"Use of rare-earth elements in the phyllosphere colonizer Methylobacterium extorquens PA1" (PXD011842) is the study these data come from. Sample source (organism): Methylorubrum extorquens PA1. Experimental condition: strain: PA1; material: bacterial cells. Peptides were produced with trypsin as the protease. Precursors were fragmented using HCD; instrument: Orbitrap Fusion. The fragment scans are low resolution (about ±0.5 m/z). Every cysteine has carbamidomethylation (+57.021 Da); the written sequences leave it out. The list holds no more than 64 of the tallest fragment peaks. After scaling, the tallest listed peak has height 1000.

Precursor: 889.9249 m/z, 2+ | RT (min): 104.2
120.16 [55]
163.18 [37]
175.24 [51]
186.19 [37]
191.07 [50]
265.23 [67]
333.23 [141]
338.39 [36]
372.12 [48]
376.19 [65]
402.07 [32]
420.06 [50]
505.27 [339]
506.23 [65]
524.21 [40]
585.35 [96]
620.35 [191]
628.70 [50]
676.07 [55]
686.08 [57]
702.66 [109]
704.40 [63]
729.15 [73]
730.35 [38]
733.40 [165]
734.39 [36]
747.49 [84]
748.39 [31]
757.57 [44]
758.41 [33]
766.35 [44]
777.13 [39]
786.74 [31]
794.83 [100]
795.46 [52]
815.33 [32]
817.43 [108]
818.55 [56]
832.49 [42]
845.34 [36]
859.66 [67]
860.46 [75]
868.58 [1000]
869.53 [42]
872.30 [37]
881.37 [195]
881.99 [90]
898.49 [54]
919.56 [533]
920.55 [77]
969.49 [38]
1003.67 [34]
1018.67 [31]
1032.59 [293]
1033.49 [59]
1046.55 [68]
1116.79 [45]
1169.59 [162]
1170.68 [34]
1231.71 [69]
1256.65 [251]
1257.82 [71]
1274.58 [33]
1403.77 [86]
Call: [Carbamyl]-FGQFSHLWIDMAQR [80%]; anything else [20%]
Neutral mass: 1777.835 Da
Peaks accounted for:
* 175.24 = y1
* 505.27 = y4
* 620.35 = y5
* 733.40 = y6
* 919.56 = y7
* 1032.59 = y8
* 1169.59 = y9
* 585.35 = y9++
* 1256.65 = y10
* 1403.77 = y11
* 702.66 = y11++
* 794.83 = y13++
* 191.07 = b1
* 376.19 = b3
* 747.49 = b6
* 860.46 = b7
* 1046.55 = b8
* 1274.58 = b10
* 163.18 = a1
* 832.49 = a7
* 120.16 = F immonium
* 734.39 = y6 iso1
* 748.39 = b6 iso1
* 920.55 = y7 iso1
* 1033.49 = y8 iso1
* 1170.68 = y9 iso1
* 1257.82 = y10 iso1